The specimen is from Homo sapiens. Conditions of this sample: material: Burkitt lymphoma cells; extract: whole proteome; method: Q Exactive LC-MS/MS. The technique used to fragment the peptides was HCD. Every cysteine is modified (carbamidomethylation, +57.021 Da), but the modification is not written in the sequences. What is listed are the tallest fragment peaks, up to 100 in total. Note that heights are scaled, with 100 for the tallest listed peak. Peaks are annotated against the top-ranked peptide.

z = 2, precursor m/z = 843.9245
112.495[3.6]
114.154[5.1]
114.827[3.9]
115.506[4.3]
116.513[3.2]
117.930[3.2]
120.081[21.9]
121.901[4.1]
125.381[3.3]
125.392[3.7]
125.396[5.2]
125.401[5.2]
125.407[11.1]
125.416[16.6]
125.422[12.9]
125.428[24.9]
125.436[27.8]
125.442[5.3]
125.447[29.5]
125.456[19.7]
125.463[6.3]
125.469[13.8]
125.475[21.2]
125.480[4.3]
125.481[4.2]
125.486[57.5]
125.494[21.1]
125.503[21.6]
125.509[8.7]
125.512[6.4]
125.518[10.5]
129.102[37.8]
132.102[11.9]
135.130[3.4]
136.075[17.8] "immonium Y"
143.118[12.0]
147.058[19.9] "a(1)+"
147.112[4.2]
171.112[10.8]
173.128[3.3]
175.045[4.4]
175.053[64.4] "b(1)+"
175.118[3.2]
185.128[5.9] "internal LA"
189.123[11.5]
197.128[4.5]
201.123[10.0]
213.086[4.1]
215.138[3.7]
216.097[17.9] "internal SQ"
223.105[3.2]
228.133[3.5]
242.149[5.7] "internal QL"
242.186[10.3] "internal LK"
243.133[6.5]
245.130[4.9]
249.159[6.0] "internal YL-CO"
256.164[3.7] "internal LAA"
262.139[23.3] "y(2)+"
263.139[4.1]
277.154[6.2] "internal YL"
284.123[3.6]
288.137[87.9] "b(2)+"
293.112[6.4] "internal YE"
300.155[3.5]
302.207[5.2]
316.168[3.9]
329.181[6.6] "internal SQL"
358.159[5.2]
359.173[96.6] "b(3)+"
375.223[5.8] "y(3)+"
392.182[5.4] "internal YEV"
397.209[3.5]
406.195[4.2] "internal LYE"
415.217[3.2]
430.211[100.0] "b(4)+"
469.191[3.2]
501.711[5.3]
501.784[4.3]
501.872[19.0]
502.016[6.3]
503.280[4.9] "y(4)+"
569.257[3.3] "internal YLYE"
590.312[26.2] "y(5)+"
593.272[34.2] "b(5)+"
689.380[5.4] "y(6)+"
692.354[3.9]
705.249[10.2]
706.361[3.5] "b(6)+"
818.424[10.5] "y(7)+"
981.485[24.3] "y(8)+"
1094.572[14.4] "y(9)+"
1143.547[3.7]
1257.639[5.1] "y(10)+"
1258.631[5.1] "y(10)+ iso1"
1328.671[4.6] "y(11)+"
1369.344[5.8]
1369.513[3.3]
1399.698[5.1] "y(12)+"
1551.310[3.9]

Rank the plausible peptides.
[Carbamyl]-MLAAYLYEVSQLKD
Certainty: 0.99